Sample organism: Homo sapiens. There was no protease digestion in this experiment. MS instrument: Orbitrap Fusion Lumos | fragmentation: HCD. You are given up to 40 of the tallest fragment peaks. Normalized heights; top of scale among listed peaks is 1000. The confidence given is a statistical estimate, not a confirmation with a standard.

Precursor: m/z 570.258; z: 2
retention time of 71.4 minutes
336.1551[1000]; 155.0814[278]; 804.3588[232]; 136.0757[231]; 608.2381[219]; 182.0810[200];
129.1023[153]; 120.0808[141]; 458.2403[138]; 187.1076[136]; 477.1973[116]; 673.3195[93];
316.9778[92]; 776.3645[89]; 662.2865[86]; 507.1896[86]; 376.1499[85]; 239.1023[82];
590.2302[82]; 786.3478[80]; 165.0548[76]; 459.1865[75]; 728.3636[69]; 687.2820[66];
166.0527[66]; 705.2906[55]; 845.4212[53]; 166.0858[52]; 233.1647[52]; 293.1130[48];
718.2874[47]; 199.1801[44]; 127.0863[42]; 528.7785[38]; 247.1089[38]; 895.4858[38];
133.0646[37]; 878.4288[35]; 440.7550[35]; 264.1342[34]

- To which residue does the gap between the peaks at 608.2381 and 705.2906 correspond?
  It works out to 97.0525, which fits proline (P) (residue mass 97.0528).

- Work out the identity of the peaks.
  182.0810: y1 +Y, 239.1023: y2 +G, 336.1551: y3 +P, 507.1896: b4, 608.2381: b5 +T, 705.2906: b6 +P, 804.3588: b7 +V, 590.2302: b5-H2O, 687.2820: b6-H2O, 786.3478: b7-H2O, 776.3645: a7, 127.0863: int(PG-CO), 155.0814: int(PG), 376.1499: int(PYD), 477.1973: int(PYDT), 673.3195: int(PYDTPV), 136.0757: imm Y

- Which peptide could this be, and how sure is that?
  MPYDTPVPGY
Confidence: almost certain
Also possible: none

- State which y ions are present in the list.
  y1, y2 and y3.